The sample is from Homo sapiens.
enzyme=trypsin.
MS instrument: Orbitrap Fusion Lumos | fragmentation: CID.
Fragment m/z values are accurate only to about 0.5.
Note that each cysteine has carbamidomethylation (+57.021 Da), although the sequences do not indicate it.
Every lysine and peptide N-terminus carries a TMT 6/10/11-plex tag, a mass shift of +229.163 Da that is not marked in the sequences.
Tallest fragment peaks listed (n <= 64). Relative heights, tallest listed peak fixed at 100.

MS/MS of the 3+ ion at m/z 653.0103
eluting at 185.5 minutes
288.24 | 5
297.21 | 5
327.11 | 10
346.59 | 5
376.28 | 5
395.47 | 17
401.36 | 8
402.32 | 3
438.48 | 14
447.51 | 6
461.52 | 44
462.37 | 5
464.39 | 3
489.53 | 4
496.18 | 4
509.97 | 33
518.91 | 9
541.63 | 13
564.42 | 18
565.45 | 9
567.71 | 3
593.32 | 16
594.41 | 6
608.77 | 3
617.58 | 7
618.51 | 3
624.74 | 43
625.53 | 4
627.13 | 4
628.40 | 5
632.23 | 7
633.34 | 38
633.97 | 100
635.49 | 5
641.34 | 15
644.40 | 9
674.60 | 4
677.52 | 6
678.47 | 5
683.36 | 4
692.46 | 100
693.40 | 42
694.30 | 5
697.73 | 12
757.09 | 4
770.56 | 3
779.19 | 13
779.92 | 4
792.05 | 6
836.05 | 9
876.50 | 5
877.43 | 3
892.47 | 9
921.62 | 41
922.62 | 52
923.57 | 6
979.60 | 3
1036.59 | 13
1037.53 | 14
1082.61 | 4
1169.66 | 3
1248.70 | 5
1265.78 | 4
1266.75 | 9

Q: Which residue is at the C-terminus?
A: Arginine, written R.

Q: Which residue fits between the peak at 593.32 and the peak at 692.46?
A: The interval measures 99.14 and matches valine (V), residue mass 99.07.

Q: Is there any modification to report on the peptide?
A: Yes, modified as follows: oxidation on M3.

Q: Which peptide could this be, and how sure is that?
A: {"SEM[Oxidation]VPSCPFIYIIR": "99%"}

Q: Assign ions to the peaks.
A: 692.46: b4+, 461.52: y7++, 693.40: b4+ M+1, 921.62: y7+, 633.34: y10++, 509.97: b7-H2O++, 564.42: y4+, 395.47: b5++, 593.32: b3+, 541.63: y8++, 779.19: b11++, 1036.59: b7+, 697.73: b10++, 518.91: b7++, 565.45: y4+ M+1, 401.36: y3+, 594.41: b3+ M+1, 677.52: y5+, 876.50: b6+, 288.24: y2+, 1248.70: y10-NH3+, 1265.78: y10+, 877.43: b6+ M+1

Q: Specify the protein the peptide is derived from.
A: Nuclear pore complex protein Nup85 (NUP85, Q9BW27), residues 45 to 58.

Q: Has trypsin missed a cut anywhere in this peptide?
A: No site was missed.